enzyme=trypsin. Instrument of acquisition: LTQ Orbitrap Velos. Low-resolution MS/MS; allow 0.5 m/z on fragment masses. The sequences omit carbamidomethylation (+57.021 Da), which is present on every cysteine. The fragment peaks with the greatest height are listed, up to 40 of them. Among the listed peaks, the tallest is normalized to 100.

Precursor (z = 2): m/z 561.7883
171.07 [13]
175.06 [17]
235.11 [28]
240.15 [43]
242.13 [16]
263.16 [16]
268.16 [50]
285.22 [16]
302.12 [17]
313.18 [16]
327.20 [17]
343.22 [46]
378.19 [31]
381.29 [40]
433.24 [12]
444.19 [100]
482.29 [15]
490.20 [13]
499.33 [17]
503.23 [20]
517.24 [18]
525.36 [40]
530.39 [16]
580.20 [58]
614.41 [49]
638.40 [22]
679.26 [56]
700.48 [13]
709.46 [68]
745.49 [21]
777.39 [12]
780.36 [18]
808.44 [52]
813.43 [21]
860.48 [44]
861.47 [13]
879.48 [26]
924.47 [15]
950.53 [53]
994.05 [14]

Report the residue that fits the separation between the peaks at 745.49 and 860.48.
The residue mass of aspartate (D) is 115.03, which matches the gap of 114.99.

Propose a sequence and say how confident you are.
VYDMAVTPAR
P(correct): 99%

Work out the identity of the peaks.
- y1, 175.06
- a2, 235.11
- b2, 263.16
- y3, 343.22
- b3, 378.19
- y4, 444.19
- y9-18^2, 503.23
- b5, 580.20
- y6, 614.41
- b6, 679.26
- y7, 745.49
- b7, 780.36
- y8, 860.48
- y8+i, 861.47

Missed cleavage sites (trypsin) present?
Missed sites: 0.

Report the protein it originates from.
Paraflagellar_rod_component_putative/GeneDB:LmjF. 36.4780 (LDHU3_36.6730, A0A6J8FSN0), residues 170 to 179 (shared; other genes: 3).